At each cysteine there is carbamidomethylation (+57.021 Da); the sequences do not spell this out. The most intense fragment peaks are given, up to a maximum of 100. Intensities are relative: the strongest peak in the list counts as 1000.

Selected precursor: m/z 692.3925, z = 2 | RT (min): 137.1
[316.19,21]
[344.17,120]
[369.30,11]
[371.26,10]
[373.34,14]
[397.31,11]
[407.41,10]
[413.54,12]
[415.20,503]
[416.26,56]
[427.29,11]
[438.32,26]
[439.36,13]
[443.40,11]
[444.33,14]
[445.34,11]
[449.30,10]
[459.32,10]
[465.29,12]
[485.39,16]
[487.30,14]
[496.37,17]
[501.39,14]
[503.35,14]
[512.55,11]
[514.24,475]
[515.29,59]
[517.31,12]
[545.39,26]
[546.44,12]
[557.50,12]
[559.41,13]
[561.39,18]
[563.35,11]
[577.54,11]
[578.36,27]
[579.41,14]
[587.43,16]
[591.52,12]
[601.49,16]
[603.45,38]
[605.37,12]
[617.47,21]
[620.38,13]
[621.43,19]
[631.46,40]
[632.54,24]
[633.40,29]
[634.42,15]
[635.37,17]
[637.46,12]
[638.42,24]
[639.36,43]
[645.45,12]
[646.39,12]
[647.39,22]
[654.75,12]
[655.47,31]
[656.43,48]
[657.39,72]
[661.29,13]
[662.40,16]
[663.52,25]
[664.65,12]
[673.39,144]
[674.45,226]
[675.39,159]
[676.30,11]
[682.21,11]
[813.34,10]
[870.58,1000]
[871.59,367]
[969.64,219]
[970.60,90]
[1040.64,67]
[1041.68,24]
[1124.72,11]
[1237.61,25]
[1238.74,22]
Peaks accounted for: [(316.19, "a3"), (344.17, "b3"), (415.20, "b4"), (416.26, "b4 iso1"), (514.24, "b5"), (515.29, "b5 iso1"), (870.58, "y8"), (871.59, "y8 iso1"), (969.64, "y9"), (970.60, "y9 iso1"), (1040.64, "y10"), (1041.68, "y10 iso1"), (1237.61, "b12"), (1238.74, "b12 iso1")]
Call: (+27.99)-SDLAVPSELALLK (prob. 0.85); alternatively other (prob. 0.15)
Elemental formula: C62H106N14O21
Calculated monoisotopic mass: 1382.7657 Da
Mass error: +3.4 ppm
Intensity explained: 65%
Protein: Galectin-3-binding protein (LGALS3BP, Q08380)
Species: Homo sapiens

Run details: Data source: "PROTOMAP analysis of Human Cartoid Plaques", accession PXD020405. Biological source: Homo sapiens. The study compares the proteome of ruptured (ulcerated) regions of human carotid atherosclerotic plaques with stable plaque tissue from the same specimens, using the PROTOMAP approach. Sample conditions: material: carotid atherosclerotic plaque tissue; clinical group: carotid atherosclerosis; method: SDS-PAGE in-gel tryptic digest, label-free LC-MS/MS; fraction: gel band 1. Proteolysis: trypsin. Acquired with CID fragmentation. Fragment tolerance: 0.5 m/z.